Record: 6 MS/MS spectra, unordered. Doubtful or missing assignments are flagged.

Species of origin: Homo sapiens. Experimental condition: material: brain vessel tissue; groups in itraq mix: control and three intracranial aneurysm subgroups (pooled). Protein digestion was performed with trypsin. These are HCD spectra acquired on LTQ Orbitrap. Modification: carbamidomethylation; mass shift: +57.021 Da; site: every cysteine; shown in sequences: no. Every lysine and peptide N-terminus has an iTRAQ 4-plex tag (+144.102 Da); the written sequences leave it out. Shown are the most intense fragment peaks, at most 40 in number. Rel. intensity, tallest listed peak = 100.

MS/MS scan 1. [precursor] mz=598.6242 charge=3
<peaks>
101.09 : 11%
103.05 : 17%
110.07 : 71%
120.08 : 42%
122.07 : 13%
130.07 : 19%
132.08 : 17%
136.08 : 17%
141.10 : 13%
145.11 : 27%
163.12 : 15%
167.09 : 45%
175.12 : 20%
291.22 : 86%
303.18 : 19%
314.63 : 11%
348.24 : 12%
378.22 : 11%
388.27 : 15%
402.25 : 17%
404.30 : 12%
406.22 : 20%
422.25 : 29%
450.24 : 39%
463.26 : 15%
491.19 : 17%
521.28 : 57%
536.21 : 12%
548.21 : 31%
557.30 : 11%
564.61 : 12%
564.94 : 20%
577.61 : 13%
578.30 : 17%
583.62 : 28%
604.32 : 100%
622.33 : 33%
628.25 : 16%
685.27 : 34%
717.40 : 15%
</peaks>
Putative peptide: unknown
Measured neutral mass: 1792.851 Da

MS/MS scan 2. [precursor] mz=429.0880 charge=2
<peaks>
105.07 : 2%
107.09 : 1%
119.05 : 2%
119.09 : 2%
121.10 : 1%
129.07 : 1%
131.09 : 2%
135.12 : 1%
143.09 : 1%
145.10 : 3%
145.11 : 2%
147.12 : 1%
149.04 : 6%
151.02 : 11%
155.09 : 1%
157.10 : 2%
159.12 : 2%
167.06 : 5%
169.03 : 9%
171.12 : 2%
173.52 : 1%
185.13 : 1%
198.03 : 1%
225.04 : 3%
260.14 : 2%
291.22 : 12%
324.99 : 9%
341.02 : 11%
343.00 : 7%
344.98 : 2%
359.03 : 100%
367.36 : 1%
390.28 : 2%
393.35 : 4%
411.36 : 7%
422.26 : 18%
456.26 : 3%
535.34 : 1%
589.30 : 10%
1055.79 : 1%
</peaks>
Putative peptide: no peptide assigned
Measured neutral mass: 856.161 Da

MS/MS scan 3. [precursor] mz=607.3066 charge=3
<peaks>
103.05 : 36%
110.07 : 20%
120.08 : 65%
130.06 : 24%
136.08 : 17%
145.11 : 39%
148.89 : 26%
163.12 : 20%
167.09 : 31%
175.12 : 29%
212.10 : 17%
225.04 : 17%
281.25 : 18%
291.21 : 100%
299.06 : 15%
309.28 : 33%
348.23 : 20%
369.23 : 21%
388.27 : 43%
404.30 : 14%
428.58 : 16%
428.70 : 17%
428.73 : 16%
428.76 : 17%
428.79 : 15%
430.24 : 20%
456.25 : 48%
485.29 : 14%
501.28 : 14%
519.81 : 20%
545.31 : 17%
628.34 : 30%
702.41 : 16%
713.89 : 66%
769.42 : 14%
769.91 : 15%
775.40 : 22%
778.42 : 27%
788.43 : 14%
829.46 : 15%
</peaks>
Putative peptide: no confident match
Measured neutral mass: 1818.898 Da

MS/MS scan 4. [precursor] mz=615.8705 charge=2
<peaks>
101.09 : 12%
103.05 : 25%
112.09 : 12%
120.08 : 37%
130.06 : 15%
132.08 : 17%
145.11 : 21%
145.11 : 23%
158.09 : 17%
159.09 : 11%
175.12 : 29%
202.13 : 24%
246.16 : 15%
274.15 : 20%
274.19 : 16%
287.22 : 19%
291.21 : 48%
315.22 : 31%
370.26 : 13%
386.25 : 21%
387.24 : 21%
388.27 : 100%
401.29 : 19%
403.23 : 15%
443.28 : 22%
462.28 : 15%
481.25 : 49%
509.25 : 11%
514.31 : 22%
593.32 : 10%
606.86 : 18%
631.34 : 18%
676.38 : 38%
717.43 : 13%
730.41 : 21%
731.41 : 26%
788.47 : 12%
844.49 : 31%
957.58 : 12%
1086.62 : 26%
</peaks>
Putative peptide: unknown
Measured neutral mass: 1229.726 Da

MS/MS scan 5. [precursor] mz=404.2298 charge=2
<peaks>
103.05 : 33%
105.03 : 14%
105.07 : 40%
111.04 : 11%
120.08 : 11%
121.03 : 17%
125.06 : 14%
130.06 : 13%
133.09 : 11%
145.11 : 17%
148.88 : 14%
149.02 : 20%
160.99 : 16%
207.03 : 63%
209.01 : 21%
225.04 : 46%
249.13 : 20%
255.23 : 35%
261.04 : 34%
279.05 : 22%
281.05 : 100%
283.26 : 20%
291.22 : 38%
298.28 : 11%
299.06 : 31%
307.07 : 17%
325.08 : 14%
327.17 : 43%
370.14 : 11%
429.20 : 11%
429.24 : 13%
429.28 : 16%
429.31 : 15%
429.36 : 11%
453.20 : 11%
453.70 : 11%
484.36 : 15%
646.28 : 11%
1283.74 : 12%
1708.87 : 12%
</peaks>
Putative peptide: no confident match
Measured neutral mass: 806.445 Da

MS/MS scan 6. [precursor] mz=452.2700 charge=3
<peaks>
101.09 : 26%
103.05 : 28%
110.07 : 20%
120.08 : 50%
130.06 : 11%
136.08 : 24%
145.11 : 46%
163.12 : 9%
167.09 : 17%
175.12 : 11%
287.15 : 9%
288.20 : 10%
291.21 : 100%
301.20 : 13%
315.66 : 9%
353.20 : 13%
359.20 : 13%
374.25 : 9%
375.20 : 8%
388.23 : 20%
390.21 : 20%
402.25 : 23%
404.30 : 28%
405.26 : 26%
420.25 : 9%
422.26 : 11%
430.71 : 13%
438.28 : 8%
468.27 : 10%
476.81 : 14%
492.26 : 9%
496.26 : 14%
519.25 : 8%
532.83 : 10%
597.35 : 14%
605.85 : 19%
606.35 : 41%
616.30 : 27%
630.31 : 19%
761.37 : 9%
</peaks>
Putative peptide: EEFKELK
Confidence: possible
Other contenders: n/a
Measured neutral mass: 1353.788 Da
Annotated peaks:
mz,ion
120.08,imm F
145.11,cleaved tag
291.21,y_1+
375.20,a_2+
404.30,y_2+
476.81,y_5++